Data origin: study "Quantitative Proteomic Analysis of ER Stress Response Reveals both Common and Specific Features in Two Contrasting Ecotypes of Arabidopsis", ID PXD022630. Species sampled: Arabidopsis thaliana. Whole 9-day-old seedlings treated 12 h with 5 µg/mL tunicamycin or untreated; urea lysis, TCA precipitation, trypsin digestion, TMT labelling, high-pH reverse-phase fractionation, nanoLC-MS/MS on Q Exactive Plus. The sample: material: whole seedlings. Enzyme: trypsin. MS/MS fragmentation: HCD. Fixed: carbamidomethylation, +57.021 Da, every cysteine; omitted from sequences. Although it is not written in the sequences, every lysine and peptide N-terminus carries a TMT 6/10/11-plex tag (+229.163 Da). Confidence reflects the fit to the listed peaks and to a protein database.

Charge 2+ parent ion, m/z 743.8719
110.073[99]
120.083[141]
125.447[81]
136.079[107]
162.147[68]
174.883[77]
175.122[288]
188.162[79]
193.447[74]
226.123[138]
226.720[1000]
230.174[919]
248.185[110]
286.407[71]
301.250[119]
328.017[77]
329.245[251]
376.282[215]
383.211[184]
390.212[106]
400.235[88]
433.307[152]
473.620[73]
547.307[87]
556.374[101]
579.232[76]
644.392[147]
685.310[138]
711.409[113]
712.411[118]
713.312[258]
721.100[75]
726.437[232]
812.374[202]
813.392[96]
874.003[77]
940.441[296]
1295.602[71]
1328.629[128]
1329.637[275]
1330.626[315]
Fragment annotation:
175.122 → y1 +R
400.235 → y3 +PQ
547.307 → y4 +F
390.212 → b1 +C
713.312 → b3 +CY
812.374 → b4 +V
940.441 → b5 +Q
383.211 → y3-NH3
1295.602 → b8-NH3
685.310 → a3
120.083 → F immonium
136.079 → Y immonium
230.174 → tag ion
Peptide candidates:
  CCYVQFPQR	very strong, 99%
Formula: C62[13C]4H100N17[15N]O17S2; Calculated mass: 1485.7060 Da; Precursor error: +15.6 ppm; Explained intensity: 39%; Backbone bonds with an ion: 6 of 8; Measured neutral mass: 1485.729 Da; Order taken from the database: C2-Y3, P7-Q8